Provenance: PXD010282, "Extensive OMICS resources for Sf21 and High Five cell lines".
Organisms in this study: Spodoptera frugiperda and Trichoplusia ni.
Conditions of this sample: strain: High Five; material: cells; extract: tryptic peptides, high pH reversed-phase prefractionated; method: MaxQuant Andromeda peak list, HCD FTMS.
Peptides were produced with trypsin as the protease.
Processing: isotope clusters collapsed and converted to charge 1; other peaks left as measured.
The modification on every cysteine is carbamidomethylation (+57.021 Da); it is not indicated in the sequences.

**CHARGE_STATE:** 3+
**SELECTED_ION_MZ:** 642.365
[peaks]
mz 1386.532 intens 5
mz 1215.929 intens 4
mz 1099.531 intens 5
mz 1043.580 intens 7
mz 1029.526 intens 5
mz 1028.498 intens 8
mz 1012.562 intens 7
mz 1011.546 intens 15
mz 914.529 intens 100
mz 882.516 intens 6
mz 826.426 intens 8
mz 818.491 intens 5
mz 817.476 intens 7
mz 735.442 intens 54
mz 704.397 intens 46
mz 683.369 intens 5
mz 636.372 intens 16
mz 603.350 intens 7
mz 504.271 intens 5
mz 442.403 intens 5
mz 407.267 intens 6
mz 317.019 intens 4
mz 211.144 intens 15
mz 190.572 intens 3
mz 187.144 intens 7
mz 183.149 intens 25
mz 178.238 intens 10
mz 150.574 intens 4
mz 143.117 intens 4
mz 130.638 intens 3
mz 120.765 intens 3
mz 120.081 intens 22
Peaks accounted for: y4 = 504.271, y5 = 603.350, y6 = 704.397, y7 = 817.476, y8 = 914.529, y9 = 1043.580, b6 = 636.372, b7 = 735.442, b8 = 882.516, b9 = 1011.546, int(PL-CO) = 183.149, int(PL) = 211.144, int(PPLV) = 407.267, imm F = 120.081
Best candidate: KAEPPLVFEPITVESLR (99%)
Modifications: none
Molecular formula: C89H145N21O26
Calculated mass: 1924.0670 Da
Explained intensity: 78%
Bonds covered: 8 of 16
Source protein: 1-phosphatidylinositol 4,5-bisphosphate phosphodiesterase (LOC113503987, A0A7E5WMI4)
Organism: Trichoplusia ni
Observed mass: 1924.073 Da
Order taken from the database: K1-L6, E14-R17